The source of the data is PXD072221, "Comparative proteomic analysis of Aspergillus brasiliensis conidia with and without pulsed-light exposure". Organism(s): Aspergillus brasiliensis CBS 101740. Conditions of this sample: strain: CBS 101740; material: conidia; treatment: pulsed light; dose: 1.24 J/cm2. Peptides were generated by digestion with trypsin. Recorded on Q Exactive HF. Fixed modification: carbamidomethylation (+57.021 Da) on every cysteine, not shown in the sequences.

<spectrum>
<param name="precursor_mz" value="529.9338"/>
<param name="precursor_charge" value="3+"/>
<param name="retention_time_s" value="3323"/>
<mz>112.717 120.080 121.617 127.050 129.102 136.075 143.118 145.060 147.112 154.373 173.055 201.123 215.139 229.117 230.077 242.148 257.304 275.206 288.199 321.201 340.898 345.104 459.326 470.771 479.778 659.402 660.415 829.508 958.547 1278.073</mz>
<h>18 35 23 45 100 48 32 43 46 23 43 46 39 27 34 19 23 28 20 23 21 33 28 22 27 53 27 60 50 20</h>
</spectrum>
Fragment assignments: [(147.112, "y1"), (275.206, "y2"), (459.326, "y4"), (659.402, "y6"), (829.508, "y8"), (958.547, "y9"), (479.778, "y9²⁺"), (173.055, "b2"), (129.102, "y1-H2O"), (321.201, "y6-H2O²⁺"), (470.771, "y9-H2O²⁺"), (145.060, "a2"), (201.123, "internal DL-CO"), (229.117, "internal DL"), (230.077, "internal DN"), (345.104, "internal DND")]
Call: DGDNDLEGIEAAIKK
Posterior probability: 99%
PTMs: none; Theoretical neutral mass: 1586.7788 Da; Precursor error: +0.5 ppm; Intensity explained: 63%; Bonds covered: 7 of 14; Taxon: Aspergillus brasiliensis; Order taken from the database: D1-G2, D3-L6, G8-I9, E10-A11, A12-I13